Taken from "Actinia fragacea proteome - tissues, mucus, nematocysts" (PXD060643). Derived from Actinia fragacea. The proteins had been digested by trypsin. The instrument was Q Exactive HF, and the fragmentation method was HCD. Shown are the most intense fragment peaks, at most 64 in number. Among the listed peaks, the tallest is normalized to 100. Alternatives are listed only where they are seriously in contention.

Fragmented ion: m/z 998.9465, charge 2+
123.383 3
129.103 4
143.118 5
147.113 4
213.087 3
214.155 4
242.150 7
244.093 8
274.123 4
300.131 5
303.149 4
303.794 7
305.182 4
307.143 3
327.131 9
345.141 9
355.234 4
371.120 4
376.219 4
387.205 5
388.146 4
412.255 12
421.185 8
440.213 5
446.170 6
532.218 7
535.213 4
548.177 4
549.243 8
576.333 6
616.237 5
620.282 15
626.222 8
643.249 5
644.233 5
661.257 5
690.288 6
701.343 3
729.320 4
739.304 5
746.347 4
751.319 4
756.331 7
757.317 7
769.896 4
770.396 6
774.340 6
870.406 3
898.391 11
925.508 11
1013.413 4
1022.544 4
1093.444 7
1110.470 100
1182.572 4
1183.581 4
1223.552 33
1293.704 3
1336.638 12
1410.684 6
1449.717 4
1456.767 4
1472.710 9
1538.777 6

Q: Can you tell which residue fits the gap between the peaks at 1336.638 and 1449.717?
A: The residue mass of leucine or isoleucine (L/I) is 113.084, which matches the gap of 113.079.

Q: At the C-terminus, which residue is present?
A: K, that is, lysine.

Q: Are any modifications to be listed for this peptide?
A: Yes, it has carbamidomethylation on C5 and carbamidomethylation on C16.

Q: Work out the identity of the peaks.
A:
y1	147.113
y2	307.143
y3	421.185
y4	549.243
y5	620.282
y6	751.319
y7	898.391
y8	1013.413
y9	1110.470
y10	1223.552
y11	1336.638
y12	1449.717
b4	388.146
b5	548.177
b6	661.257
b7	774.340
y1-H2O	129.103
y4-NH3	532.218
y9-NH3	1093.444
b4-NH3	371.120
b6-H2O	643.249
b6-NH3	644.233
b7-H2O	756.331
b7-NH3	757.317
b8-NH3	870.406
a7	746.347
int PD	213.087
int C[Carbamidomethyl]L	274.123
int C[Carbamidomethyl]LL	387.205
int GDC[Carbamidomethyl]L	446.170
int PDFMAQ	690.288

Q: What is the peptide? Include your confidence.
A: TNGDC[Carbamidomethyl]LLLPDFMAQNC[Carbamidomethyl]K (good, 90%)